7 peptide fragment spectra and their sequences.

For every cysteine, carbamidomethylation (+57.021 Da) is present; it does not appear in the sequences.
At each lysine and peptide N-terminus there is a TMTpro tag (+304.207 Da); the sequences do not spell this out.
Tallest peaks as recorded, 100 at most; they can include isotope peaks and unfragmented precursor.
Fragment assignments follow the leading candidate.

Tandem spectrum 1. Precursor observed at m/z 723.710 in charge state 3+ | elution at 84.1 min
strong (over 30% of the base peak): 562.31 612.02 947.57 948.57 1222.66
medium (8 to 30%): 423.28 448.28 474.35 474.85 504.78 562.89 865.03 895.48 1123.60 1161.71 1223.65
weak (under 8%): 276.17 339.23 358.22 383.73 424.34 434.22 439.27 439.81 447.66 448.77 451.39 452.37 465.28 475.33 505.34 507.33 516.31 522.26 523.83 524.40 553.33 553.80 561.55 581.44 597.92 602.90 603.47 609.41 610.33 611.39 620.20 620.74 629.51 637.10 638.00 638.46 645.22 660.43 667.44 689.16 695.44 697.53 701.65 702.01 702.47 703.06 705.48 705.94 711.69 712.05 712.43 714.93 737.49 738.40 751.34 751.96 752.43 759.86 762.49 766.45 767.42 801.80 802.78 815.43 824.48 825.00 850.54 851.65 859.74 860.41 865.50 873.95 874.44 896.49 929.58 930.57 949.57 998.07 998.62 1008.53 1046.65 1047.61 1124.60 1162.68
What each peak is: 423.28 (y3 +FTR); 609.41 (y5 +SV); 737.49 (y6 +Q); 850.54 (y7 +I); 474.35 (y8^2 +P); 1046.65 (y9 +V); 523.83 (y9^2); 1161.71 (y10 +D); 638.00 (y11^2 +L); 702.47 (y12^2 +E); 859.74 (y15^2 +ENA); 695.44 (b3 +M(+15.99)EN); 766.45 (b4 +A); 895.48 (b5 +E); 448.28 (b5^2); 1008.53 (b6 +L); 504.78 (b6^2); 1123.60 (b7 +D); 562.31 (b7^2); 1222.66 (b8 +V); 612.02 (b8^2); 660.43 (b9^2 +P); 824.48 (b12^2 +IQS); 998.07 (b15^2 +VFT); 929.58 (y8-18); 865.03 (b13-18^2); 667.44 (a3); 947.57 (y8 or b14^2); 610.33 (y5+i); 738.40 (y6+i); 767.42 (b4+i); 851.65 (y7+i); 896.49 (b5+i); 1047.61 (y9+i); 1124.60 (b7+i); 1162.68 (y10+i); 1223.65 (b8+i)
Leading candidate: M(+15.99)ENAELDVPIQSVFTR
How sure: high, 99%
Modifications: oxidation on M1 | Monoisotopic mass: 2168.1108 Da | Matched intensity: 70% | Protein's organism: Homo sapiens

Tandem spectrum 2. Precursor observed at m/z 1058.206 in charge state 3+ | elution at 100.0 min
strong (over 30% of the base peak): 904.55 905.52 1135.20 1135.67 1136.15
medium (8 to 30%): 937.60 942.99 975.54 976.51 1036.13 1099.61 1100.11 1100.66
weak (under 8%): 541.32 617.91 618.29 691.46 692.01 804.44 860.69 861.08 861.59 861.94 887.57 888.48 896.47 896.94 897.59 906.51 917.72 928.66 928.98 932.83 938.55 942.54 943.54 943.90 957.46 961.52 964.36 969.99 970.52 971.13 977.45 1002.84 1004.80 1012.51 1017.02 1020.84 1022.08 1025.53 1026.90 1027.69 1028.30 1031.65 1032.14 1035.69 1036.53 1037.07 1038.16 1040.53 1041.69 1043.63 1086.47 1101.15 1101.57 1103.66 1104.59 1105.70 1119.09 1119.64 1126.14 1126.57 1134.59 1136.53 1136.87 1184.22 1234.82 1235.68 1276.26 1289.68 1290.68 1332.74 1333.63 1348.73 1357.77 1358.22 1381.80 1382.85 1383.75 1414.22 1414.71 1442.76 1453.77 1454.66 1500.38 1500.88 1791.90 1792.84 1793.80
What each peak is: 904.55 (y8); 975.54 (y9 +A); 1103.66 (y10 +Q); 1289.68 (y11 +W); 1791.90 (y15); 896.47 (y15^2); 937.60 (b6); 1234.82 (b9 +PEA); 617.91 (b9^2); 1381.80 (b10 +F); 691.46 (b10^2); 861.08 (b13^2 +PEL); 942.99 (b14^2 +Y); 1035.69 (b15^2 +W); 1099.61 (b16^2 +Q); 1135.20 (b17^2 +A); 905.52 (y8+i); 938.55 (b6+i); 976.51 (y9+i); 1104.59 (y10+i); 1290.68 (y11+i)
Leading candidate: HVPEAVPEAFPELYWQAPPSYLGDR
How sure: fairly high, 90%
Modifications: only the fixed ones | Monoisotopic mass: 3171.5990 Da | Matched intensity: 39% | Protein's organism: Homo sapiens

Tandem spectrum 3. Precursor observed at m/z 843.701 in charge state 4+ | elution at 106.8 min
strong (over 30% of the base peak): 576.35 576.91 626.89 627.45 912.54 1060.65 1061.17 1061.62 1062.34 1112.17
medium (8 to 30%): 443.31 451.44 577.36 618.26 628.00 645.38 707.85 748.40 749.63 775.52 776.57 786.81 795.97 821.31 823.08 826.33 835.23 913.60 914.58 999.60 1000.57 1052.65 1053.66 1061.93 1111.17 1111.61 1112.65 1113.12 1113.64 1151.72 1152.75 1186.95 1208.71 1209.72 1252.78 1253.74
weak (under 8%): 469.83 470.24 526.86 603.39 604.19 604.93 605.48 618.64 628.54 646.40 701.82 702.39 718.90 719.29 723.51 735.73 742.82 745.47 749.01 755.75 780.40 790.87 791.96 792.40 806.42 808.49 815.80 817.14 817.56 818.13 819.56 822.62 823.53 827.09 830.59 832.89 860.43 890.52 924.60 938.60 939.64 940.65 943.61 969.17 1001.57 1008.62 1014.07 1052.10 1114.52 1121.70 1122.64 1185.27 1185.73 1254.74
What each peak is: 443.31 (y4); 603.39 (y5 +C); 912.54 (y8 +PVI); 999.60 (y9 +S); 1112.65 (y10 +L); 1060.65 (y21^2); 1111.17 (y22^2 +T); 775.52 (b4); 938.60 (b5 +Y); 1052.65 (b6 +N); 1151.72 (b7 +V); 576.35 (b7^2); 1252.78 (b8 +T); 626.89 (b8^2); 1208.71 (y24-18^2); 776.57 (b4+i); 913.60 (y8+i); 1000.57 (y9+i); 1053.66 (b6+i); 1152.75 (b7+i)
Leading candidate: LLDEYNVTPSPPGTVLTSALSPVICGPNR
How sure: high, 99%
Modifications: only the fixed ones | Monoisotopic mass: 3370.7767 Da | Matched intensity: 32% | Protein's organism: Homo sapiens

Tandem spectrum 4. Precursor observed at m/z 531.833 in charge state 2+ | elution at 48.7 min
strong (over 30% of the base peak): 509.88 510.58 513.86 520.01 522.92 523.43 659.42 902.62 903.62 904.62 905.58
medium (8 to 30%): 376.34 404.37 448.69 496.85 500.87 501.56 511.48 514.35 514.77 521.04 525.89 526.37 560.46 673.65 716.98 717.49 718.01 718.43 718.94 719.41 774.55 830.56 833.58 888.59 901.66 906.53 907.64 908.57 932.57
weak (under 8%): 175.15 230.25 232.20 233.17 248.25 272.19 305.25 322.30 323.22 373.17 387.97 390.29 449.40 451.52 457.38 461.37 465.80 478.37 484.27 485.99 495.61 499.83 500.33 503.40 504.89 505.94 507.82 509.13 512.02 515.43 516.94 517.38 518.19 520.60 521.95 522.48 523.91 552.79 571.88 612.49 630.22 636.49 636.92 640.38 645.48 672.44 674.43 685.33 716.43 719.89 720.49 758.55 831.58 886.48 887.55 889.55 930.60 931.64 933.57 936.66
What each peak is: 175.15 (y1 +R); 390.29 (y3 +TN); 503.40 (y4 +I); 659.42 (y6 +GV); 404.37 (b1 +V); 461.37 (b2 +G); 560.46 (b3 +V); 673.65 (b4 +I); 774.55 (b5 +T); 888.59 (b6 +N); 272.19 (y2-17); 376.34 (a1); 522.92 (parent-18^2); 889.55 (b6+i)
Leading candidate: VGVITNR
How sure: fairly high, 95%
Modifications: only the fixed ones | Monoisotopic mass: 1061.6518 Da | Matched intensity: 19%

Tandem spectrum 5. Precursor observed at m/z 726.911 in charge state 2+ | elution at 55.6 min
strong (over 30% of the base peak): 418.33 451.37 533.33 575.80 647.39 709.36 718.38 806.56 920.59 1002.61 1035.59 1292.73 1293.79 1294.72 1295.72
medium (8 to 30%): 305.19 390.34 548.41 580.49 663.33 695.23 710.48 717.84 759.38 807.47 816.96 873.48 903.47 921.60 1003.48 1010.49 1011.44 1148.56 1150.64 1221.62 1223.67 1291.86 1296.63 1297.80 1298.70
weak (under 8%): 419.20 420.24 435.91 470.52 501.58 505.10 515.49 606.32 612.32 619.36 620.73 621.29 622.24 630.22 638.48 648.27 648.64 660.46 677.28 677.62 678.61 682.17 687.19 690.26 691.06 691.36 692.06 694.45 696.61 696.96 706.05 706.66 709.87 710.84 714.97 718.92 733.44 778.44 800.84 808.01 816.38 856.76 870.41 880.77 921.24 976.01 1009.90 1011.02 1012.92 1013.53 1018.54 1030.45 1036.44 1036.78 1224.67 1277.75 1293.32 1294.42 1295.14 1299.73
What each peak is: 451.37 (y1 +K); 580.49 (y2 +E); 709.36 (y3 +E); 806.56 (y4 +P); 920.59 (y5 +N); 1035.59 (y6 +D); 418.33 (b1 +I); 533.33 (b2 +D); 647.39 (b3 +N); 873.48 (b5 +PE); 1002.61 (b6 +E); 903.47 (y5-17); 1018.54 (y6-17); 390.34 (a1); 619.36 (a3); 718.38 (parent-18^2); 419.20 (b1+i); 648.27 (b3+i); 807.47 (y4+i); 1003.48 (b6+i); 1036.44 (y6+i)
Leading candidate: IDNPEEK
How sure: high, 99%
Modifications: only the fixed ones | Monoisotopic mass: 1451.8117 Da | Matched intensity: 45% | Protein's organism: Homo sapiens

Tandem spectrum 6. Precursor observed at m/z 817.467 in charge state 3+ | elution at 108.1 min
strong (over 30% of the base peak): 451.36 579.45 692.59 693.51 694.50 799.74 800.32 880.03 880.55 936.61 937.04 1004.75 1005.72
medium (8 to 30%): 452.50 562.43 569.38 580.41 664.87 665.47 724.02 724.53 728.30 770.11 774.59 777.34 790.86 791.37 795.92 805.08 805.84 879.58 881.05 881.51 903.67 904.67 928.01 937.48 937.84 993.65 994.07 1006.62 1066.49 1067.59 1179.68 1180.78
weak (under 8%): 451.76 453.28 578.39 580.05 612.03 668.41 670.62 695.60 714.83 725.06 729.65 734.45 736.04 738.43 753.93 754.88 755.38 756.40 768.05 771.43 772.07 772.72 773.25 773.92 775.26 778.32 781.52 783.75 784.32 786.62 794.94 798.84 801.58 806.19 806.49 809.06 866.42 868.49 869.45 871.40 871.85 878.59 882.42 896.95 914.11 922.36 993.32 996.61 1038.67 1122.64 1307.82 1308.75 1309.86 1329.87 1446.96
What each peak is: 451.36 (y1 +K); 579.45 (y2 +Q); 692.59 (y3 +I); 878.59 (y4 +W); 993.65 (y5 +D); 1122.64 (y6 +E); 1446.96 (y9 +PQV); 724.02 (y9^2); 774.59 (y10^2 +T); 879.58 (y12^2 +PL); 693.51 (b4); 903.67 (b6 +PL); 1004.75 (b7 +T); 664.87 (b10^2 +PQV); 562.43 (b3-18 or y2-17); 694.50 (b4+i); 1005.72 (b7+i)
Leading candidate: FAGIPLTPQVEDWIQK
How sure: high, 99%
Modifications: only the fixed ones | Monoisotopic mass: 2449.3866 Da | Matched intensity: 38% | Protein's organism: Homo sapiens

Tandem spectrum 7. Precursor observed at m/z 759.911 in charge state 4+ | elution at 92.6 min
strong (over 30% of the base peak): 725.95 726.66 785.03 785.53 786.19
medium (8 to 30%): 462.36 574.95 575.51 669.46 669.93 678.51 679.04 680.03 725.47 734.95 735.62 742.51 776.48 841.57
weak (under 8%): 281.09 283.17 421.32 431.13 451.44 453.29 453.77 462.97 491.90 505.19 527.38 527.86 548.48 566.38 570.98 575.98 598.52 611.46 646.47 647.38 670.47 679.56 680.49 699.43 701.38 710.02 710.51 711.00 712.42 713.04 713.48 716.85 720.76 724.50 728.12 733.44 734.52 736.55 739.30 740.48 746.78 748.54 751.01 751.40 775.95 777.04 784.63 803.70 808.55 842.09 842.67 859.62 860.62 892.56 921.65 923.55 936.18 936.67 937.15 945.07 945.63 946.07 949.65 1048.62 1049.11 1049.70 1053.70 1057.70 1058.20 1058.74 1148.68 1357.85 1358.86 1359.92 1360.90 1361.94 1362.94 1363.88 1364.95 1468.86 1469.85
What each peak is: 451.44 (y1 +K); 712.42 (y3 +TC); 923.55 (y5 +PN); 462.36 (y5^2); 574.95 (y7^2 +PQ); 1358.86 (y9 +PL); 785.03 (y11^2 +PL); 841.57 (y12^2 +I); 678.51 (b10^2); 1468.86 (b11 +I); 734.95 (b11^2); 945.07 (b15^2); 725.95 (b11-18^2); 1359.92 (y9+i); 1469.85 (b11+i)
Leading candidate: SEFSQVASNTIPLPLPQPNTCK
How sure: fairly high, 90%
Modifications: only the fixed ones | Monoisotopic mass: 3035.6247 Da | Matched intensity: 35% | Protein's organism: Homo sapiens

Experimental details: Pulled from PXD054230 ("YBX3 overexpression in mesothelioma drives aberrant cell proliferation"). The material is from Homo sapiens. OOPS (AGPC phase partition) interfaces and inputs solubilised in RapiGest, reduced, alkylated, trypsin digested, TMTpro labelled, high-pH reverse-phase fractionated; nano-LC C18 on Orbitrap Eclipse, DDA with TMT MS2/MS3. Sample conditions: material: cultured cells; extract: OOPS interface (RNA-bound proteins); mixed conditions: mesothelioma patient-derived cell lines 7T, 8T, 13T and healthy primary control cells. The proteins were cleaved with trypsin. Fragmentation method: CID. Fragment tolerance: 0.5 m/z.